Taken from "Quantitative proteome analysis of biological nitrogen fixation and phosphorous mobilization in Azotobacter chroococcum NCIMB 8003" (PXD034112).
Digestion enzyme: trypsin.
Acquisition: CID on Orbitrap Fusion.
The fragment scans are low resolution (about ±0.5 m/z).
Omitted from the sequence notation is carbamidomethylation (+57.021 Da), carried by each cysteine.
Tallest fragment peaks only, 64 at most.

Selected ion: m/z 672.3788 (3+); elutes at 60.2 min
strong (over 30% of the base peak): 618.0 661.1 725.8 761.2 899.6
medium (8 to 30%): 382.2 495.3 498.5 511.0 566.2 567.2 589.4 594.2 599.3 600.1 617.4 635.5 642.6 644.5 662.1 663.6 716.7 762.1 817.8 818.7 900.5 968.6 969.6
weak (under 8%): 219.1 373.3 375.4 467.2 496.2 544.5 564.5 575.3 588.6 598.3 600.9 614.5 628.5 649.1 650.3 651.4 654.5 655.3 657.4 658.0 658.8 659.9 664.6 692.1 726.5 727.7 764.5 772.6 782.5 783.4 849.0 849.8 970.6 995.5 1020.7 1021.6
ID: AFYIAESGRPGPVVVDIPK, probability 75%; AFYLAESGRPGPVVVDIPK, probability 20%
I/L variants: identical fragment masses.
Precursor neutral mass: 2014.115 Da
Identified fragments, assuming the first:
b2	219.1
b3	382.2
b4	495.3
b9++	498.5
y10++	511.0
b5	566.2
b11++	575.3
y12++	617.4
y13++	661.1
y14++	725.8
y15++	761.2
b15++	772.6
b7	782.5
b7 iso1	783.4
y16++	817.8
b9	995.5
y10	1020.7